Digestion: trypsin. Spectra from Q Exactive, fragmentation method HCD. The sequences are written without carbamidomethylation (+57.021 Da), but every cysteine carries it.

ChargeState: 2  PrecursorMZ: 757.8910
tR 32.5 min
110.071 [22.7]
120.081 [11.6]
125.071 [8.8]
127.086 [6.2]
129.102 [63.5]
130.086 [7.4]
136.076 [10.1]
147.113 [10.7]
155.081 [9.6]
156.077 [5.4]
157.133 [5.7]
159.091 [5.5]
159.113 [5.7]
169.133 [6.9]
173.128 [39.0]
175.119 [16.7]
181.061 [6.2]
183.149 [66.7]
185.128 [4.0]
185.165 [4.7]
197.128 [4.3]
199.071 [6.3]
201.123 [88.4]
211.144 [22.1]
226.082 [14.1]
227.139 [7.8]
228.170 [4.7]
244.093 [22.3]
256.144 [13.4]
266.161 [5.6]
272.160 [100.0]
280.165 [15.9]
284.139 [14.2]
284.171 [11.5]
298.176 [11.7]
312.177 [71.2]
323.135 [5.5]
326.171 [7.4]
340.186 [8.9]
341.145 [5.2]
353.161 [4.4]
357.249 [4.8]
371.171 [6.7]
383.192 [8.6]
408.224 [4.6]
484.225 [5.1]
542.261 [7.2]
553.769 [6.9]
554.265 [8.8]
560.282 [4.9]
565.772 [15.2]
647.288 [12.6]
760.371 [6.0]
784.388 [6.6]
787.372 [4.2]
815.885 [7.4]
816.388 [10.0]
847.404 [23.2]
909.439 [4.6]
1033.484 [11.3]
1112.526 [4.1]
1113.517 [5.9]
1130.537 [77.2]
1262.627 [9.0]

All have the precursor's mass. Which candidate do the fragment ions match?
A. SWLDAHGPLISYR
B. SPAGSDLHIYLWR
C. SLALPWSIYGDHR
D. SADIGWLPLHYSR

Choice C, SLALPWSIYGDHR. Match counts for b and y ions: 1 for A, 1 for B, 11 for C and 1 for D.

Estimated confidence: 99%
Assignments: H immonium at 110.071 | Y immonium at 136.076 | int(LA-CO) at 157.133 | W immonium at 159.091 | a2 at 173.128 | y1 at 175.119 | int(LP-CO) at 183.149 | int(LA) at 185.128 | b2 at 201.123 | int(LP) at 211.144 | int(PW-CO) at 256.144 | b3 at 272.160 | int(PW) at 284.139 | y2 at 312.177 | int(PWS-H2O) at 353.161 | int(PWS) at 371.171 | y4 at 484.225 | y9++ at 565.772 | y5 at 647.288 | y6 at 760.371 | y7 at 847.404 | y8 at 1033.484 | y9-H2O at 1112.526 | y9-NH3 at 1113.517 | y9 at 1130.537